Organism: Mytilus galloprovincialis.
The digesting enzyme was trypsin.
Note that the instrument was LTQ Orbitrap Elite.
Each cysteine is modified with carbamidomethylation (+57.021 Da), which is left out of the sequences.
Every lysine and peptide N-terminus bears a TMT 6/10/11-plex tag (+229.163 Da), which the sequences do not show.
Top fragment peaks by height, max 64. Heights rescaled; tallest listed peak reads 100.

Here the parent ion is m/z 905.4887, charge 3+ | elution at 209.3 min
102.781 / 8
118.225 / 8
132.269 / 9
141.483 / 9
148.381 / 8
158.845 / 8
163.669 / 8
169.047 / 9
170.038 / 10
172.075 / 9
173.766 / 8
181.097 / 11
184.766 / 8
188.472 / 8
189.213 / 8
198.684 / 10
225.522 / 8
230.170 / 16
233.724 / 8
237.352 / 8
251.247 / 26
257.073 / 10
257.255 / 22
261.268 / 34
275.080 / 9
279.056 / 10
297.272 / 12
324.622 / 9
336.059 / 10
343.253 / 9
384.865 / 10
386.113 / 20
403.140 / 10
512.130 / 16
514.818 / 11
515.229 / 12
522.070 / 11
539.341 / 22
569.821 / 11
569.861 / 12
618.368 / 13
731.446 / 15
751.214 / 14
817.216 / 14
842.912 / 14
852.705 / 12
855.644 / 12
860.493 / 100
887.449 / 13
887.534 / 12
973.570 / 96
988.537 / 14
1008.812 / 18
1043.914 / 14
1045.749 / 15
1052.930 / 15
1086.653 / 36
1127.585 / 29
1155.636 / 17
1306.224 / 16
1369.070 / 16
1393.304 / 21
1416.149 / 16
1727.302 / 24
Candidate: LTSSLELICNQVVDTCLYK - 0.90
Modifications: only the fixed ones | Elemental formula: C113[13C]8H202N26[15N]2O37S2 | Calculated mass: 2713.4436 Da | Backbone bonds with an ion: 8 of 18 | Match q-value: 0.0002
Peak labels: whole tag at 230.170; b1 at 343.253; int CNQ at 403.140; y2 at 539.341; b4 at 618.368; b5 at 731.446; b6 at 860.493; b7 at 973.570; b8 at 1086.653; y7 at 1127.585